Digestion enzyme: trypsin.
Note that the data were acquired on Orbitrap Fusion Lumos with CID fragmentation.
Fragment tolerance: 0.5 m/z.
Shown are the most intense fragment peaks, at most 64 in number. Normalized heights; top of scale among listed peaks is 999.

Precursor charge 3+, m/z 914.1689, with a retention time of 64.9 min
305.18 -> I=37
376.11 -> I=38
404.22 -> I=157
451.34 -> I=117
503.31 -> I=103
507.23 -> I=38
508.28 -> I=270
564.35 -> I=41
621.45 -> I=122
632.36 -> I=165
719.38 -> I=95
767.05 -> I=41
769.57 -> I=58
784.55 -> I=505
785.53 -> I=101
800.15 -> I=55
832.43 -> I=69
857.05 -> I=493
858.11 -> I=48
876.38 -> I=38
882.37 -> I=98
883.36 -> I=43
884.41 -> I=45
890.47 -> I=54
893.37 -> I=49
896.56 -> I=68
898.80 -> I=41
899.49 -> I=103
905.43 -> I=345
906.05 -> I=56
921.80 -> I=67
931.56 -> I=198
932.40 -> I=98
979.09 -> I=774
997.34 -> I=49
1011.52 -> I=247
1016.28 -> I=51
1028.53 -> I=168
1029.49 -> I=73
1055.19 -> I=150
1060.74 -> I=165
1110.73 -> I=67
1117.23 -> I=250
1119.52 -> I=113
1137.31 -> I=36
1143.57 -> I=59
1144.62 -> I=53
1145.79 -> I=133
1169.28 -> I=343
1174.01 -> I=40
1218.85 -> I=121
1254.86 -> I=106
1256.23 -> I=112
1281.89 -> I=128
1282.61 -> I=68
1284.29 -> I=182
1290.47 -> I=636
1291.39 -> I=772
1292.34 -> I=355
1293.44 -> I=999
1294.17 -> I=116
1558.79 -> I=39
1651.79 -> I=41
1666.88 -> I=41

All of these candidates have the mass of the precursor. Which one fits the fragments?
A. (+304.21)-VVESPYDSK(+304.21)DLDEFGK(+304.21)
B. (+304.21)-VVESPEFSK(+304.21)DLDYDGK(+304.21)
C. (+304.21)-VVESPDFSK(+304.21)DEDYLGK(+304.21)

Option C.

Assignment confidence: almost certain
Marked peaks:
m/z 404.22: b1
m/z 451.34: y1
m/z 503.31: b2
m/z 508.28: y2
m/z 621.45: y3
m/z 632.36: b3
m/z 719.38: b4
m/z 784.55: y4
m/z 785.53: y4 13C
m/z 832.43: y9++
m/z 857.05: b10++
m/z 896.56: y10-H2O++
m/z 899.49: y5
m/z 905.43: y10++
m/z 931.56: b6
m/z 932.40: b6 13C
m/z 979.09: b12++
m/z 1011.52: y12++ or y6-NH3
m/z 1028.53: y6
m/z 1029.49: y6 13C
m/z 1055.19: y13++
m/z 1060.74: b13++
m/z 1110.73: y14-H2O++
m/z 1117.23: b14++
m/z 1119.52: y14++
m/z 1143.57: y7
m/z 1144.62: y7 13C
m/z 1145.79: b15++
m/z 1169.28: y15++